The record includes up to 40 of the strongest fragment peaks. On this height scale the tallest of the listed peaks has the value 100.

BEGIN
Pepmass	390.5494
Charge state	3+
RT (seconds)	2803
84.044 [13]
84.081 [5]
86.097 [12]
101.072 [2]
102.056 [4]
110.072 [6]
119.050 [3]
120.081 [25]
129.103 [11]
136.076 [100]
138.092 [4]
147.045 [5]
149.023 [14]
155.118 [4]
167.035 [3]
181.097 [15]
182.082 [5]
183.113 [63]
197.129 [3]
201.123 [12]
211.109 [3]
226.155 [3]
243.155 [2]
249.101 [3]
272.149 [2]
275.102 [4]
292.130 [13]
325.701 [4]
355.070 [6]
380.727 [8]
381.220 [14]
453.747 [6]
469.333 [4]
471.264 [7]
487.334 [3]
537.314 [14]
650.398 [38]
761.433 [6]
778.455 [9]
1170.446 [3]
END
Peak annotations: 182.082 -> y(1) +Y, 537.314 -> y(4) +ARK, 650.398 -> y(5) +L, 325.701 -> y(5)^2+, 778.455 -> y(6) +Q, 471.264 -> y(7)^2+ +Y, 761.433 -> y(6)-NH3, 381.220 -> y(6)-NH3^2+, 211.109 -> b(2)-H2O, 102.056 -> a(1), 201.123 -> a(2), 292.130 -> int(YQ), 84.044 -> immonium E-H2O, 84.081 -> immonium K-NH3, 86.097 -> immonium L/I, 101.072 -> immonium Q, 136.076 -> immonium Y
First choice: EVYQLARKY - confident, 99%
Elemental formula: C54H84N14O15
Monoisotopic mass: 1168.6241 Da
Matched intensity: 57%
Cleavages seen: 5 of 8
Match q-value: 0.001

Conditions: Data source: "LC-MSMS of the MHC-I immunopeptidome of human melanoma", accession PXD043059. The sample comes from Homo sapiens. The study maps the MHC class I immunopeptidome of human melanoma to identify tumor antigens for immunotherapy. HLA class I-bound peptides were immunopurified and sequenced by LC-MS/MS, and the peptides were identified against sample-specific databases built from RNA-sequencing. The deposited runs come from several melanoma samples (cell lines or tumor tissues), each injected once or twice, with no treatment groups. Conditions of this sample: extract: MHC class I immunoprecipitated peptides. These are peptides measured without any protease digest. The mass spectrometer used for acquisition was orbitrap.